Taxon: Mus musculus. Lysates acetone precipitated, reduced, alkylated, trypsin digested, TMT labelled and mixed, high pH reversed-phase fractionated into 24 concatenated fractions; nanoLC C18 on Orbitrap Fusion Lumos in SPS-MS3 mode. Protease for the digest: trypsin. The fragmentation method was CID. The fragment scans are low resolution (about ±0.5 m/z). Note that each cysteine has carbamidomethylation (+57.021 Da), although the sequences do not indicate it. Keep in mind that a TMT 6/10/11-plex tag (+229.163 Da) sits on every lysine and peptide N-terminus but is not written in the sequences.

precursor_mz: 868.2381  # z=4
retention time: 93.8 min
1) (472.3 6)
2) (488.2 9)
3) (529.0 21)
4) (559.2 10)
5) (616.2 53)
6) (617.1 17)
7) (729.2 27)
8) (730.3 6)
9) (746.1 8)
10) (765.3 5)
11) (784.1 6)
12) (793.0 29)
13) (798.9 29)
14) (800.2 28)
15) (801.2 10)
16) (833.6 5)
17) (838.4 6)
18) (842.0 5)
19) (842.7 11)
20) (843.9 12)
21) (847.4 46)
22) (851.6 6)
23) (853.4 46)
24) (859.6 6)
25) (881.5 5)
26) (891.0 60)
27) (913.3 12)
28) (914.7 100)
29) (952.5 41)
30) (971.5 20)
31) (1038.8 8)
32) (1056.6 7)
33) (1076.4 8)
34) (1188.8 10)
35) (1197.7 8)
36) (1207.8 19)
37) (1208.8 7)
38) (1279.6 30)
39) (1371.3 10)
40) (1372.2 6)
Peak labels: y5 488.2, y6 559.2, y7 616.2, y8 729.2, y9 800.2, y10 913.3, y11 1076.4, y17^2 847.4, y24^2 1207.8, b6^2 472.3, b7 1056.6, b7^2 529.0, b13^2 853.4, b17^2 1038.8, b20^2 1197.7, b20^3 798.9, b21^2 1279.6, b22^3 891.0, b23^2 1371.3, b23^3 914.7, b24^3 952.5, y17-H2O^2 838.4, b20-H2O^2 1188.8, y7 iso1 617.1, y8 iso1 730.3, y9 iso1 801.2
Best match: RPLSFLLPTVVRPAEGLCGTYLALGANGAAR, 0.90
Modifications: only the fixed ones; Theoretical neutral mass: 3468.9231 Da; Mass error: +0.1 ppm; Matched intensity: 83%; Cleavages seen: 12 of 30; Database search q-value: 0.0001; Protein: Glutathione hydrolase 7 (Ggt7, Q99JP7); Location: 538-568; Species: Mus musculus; Precursor neutral mass: 3468.923 Da